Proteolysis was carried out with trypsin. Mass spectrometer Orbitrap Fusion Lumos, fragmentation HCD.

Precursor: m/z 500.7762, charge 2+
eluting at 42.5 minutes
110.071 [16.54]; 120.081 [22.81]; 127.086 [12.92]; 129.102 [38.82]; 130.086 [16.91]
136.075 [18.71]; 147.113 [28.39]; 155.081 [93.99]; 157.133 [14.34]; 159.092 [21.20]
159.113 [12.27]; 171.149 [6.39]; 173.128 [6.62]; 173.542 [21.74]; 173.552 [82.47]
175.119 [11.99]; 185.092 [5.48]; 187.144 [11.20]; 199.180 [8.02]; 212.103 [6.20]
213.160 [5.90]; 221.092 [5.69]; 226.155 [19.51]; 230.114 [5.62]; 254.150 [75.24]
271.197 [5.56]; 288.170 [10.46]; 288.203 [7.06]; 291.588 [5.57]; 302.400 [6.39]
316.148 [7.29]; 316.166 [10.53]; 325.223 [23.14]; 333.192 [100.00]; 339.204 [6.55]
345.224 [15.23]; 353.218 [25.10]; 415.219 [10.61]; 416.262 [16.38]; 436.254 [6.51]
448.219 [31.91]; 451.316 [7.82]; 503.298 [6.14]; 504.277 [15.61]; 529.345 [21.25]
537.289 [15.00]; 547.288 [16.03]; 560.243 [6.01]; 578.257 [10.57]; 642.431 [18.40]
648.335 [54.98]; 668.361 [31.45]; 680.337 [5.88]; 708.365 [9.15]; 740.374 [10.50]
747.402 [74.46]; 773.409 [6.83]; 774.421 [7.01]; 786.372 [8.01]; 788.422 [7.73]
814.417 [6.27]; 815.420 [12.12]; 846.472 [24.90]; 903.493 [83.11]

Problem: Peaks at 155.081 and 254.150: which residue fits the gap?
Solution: The separation is 99.069, consistent with valine (V) at residue mass 99.068.

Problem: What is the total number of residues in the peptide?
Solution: Residue count: 9.

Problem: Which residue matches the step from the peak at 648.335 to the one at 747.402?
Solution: Difference 99.067, in line with valine (V) (residue mass 99.068).

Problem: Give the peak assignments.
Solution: 147.113 = y_1+ +K, 333.192 = y_2+ +W, 448.219 = y_3+ +D, 547.288 = y_4+ +V, 648.335 = y_5+ +T, 747.402 = y_6+ +V, 846.472 = y_7+ +V, 903.493 = y_8+ +G, 155.081 = b_2+ +PG, 254.150 = b_3+ +V, 353.218 = b_4+ +V, 668.361 = b_7+ +TVD, 129.102 = y_1-H2O+, 130.086 = y_1-NH3+, 316.166 = y_2-NH3+, 436.254 = b_5-H2O+, 127.086 = a_2+, 226.155 = a_3+, 325.223 = a_4+, 316.148 = internal TVD, 415.219 = internal VTVD, 159.092 = W immonium

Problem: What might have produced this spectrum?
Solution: PGVVTVDWK
Confidence: confident

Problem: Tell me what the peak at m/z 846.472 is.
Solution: m/z 846.472 corresponds to y_7+, i.e. the last 7 residues (VVTVDWK), charge 1+.

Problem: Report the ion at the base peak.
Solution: The ion y_2+ accounts for m/z 333.192: the last 2 residues (WK), charge 1+.

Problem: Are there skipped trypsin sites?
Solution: No.